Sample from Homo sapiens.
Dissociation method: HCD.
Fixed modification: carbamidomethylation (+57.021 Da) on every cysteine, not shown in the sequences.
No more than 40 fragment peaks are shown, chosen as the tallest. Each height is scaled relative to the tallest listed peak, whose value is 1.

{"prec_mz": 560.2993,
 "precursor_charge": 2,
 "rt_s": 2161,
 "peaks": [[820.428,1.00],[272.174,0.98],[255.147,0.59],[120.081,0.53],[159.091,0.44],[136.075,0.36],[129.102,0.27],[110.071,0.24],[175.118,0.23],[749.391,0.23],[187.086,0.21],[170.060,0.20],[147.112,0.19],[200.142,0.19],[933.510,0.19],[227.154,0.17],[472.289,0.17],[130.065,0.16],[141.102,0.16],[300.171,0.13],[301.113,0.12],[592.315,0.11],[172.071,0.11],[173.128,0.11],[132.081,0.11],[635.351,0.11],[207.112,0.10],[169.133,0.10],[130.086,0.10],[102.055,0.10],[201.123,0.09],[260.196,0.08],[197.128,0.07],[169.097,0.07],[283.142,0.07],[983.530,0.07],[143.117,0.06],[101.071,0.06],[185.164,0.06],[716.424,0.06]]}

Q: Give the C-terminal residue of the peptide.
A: R, that is, arginine.

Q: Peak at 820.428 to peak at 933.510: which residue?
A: Spacing 113.082 -> leucine or isoleucine (L/I), residue mass 113.084.

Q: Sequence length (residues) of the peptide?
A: 9 residues.

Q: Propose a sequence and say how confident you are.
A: WIANYSLPR (confidence 99%)

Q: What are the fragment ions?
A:
m/z 136.075: immonium Y
m/z 159.091: immonium W
m/z 173.128: internal SL-CO
m/z 175.118: y1
m/z 201.123: internal SL
m/z 255.147: y2-NH3
m/z 272.174: y2
m/z 300.171: b2
m/z 472.289: y4
m/z 635.351: y5
m/z 749.391: y6
m/z 820.428: y7
m/z 933.510: y8